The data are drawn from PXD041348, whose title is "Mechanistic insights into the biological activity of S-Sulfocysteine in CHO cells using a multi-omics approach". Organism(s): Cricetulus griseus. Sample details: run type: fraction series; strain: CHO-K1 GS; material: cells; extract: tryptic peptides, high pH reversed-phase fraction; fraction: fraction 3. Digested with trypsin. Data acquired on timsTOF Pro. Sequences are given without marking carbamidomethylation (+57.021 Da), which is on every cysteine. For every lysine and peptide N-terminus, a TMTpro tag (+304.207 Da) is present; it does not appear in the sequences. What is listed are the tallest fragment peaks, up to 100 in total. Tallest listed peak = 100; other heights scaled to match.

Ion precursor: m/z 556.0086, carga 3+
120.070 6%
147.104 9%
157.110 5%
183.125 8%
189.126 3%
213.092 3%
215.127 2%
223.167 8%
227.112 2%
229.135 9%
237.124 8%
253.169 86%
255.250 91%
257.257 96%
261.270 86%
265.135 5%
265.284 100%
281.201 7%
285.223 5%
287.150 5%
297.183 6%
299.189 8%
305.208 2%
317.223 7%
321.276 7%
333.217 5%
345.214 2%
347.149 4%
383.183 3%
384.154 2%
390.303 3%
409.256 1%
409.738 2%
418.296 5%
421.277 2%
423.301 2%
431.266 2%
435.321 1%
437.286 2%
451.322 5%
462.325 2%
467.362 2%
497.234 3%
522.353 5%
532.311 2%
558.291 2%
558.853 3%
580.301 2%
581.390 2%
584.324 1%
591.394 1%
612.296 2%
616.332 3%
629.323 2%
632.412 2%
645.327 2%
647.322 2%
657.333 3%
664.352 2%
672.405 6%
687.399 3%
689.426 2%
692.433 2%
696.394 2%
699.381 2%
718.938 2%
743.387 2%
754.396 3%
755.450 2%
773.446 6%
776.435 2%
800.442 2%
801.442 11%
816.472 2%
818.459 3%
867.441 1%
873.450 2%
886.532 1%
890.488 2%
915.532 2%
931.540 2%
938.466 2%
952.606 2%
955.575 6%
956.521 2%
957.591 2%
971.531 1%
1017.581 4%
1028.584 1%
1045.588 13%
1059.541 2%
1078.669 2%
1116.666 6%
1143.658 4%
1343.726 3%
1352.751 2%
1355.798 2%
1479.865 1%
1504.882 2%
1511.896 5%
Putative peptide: LRDEINVAK 99%
Elemental formula: C61[13C]14H130N16[15N]4O21; Calculated mass: 1665.0070 Da; Matched intensity: 19%; Cleavages seen: 7 of 8; Neutral mass: 1665.004 Da; Residues the ladder does not order: R2-D3
Fragment assignments: {"y2-NH3^2": 253.169, "b3^2": 345.214, "a1": 390.303, "b4^2": 409.738, "b1": 418.296, "y1": 451.322, "y2": 522.353, "b3-NH3": 672.405, "b3": 689.426, "b4-H2O": 800.442, "b4-NH3": 801.442, "b4": 818.459, "b5": 931.540, "b6-NH3": 1028.584, "b6": 1045.588}